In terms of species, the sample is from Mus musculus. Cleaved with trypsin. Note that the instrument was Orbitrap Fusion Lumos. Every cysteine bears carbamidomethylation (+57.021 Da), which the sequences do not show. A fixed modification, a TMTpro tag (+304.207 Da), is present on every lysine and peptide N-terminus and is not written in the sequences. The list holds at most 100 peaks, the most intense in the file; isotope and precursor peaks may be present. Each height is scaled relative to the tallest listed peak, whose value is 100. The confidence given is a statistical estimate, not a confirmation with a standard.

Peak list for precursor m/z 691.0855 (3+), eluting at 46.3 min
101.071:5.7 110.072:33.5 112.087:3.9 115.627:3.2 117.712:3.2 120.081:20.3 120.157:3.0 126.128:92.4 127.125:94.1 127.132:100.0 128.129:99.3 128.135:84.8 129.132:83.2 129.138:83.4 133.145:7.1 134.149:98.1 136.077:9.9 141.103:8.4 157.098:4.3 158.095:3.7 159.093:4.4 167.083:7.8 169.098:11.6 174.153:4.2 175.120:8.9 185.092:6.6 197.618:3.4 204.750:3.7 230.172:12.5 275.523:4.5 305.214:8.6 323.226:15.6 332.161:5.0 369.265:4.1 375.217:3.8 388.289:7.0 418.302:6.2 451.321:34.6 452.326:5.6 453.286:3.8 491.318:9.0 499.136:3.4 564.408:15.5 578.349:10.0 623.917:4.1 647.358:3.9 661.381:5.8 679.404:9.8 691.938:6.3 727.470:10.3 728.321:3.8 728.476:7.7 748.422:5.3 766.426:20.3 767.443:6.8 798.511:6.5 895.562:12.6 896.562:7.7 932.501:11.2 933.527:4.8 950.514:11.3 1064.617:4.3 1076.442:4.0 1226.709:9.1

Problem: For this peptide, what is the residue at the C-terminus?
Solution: That is lysine (K).

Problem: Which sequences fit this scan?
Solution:
#1 SVSTSPSILPAYLK 99%

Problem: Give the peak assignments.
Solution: 126.128 [reporter]; 127.125 [reporter]; 127.132 [reporter]; 128.129 [reporter]; 128.135 [reporter]; 129.132 [reporter]; 129.138 [reporter]; 133.145 [reporter]; 134.149 [reporter]; 136.077 [imm Y]; 141.103 [internal PA-CO]; 157.098 [internal SP-CO]; 167.083 [internal SP-H2O]; 169.098 [internal PA]; 185.092 [internal SP]; 305.214 [whole tag]; 332.161 [internal PAY]; 451.321 [y1]; 452.326 [y1 isotope]; 491.318 [b2]; 564.408 [y2]; 578.349 [b3]; 661.381 [b4-H2O]; 679.404 [b4]; 727.470 [y3]; 728.476 [y3 isotope]; 748.422 [b5-H2O]; 766.426 [b5]; 798.511 [y4]; 895.562 [y5]; 896.562 [y5 isotope]; 932.501 [b7-H2O]; 950.514 [b7]

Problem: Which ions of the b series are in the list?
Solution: b2, b3, b4, b5 and b7.

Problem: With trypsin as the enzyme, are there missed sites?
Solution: None.

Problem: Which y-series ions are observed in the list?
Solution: y1, y2, y3, y4 and y5.

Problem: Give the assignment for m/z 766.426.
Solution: The ion observed at m/z 766.426 is b5. It represents the first 5 residues (SVSTS), charge 1+.